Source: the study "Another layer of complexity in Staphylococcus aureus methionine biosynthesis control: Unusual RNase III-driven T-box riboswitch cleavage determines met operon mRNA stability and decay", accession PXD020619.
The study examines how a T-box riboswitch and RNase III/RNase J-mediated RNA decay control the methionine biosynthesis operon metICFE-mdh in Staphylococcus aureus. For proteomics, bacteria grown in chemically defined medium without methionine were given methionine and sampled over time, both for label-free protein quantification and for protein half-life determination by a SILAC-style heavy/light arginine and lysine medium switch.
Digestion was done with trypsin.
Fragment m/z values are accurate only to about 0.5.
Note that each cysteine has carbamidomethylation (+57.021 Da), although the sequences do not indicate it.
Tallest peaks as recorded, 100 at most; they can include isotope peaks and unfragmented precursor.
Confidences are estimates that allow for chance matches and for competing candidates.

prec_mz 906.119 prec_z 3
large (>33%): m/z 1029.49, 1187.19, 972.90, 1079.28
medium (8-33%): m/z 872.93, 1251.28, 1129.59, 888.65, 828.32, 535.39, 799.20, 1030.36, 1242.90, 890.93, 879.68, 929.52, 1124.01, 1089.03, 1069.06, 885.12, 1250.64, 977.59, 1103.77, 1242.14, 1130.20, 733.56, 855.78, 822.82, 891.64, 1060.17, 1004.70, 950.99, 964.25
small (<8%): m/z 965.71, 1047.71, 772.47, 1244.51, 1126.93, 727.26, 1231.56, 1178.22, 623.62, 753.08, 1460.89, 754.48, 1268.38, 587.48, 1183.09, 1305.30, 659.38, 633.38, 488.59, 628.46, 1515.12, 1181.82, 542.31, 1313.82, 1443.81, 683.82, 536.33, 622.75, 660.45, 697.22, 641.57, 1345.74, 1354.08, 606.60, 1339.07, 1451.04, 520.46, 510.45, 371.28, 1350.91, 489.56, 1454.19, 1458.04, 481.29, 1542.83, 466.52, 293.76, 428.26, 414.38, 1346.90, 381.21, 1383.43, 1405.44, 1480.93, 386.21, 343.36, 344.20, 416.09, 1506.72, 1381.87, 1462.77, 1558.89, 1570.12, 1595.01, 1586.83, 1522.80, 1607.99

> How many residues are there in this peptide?
Length: 23 residues.

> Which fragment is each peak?
977.59 (y8), 683.82 (y11++), 872.93 (y14++), 929.52 (y15++), 972.90 (y16++), 1029.49 (y17++), 1079.28 (y18++), 1129.59 (y19++), 1187.19 (y20++), 1251.28 (y21++), 659.38 (b6), 772.47 (b7), 964.25 (y16-H2O++), 1242.14 (y21-H2O++), 542.31 (b5-H2O)

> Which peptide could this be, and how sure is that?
{"TNQDTVLSIYQSFELPEDDSR(+10)IK(+8)": "99%"}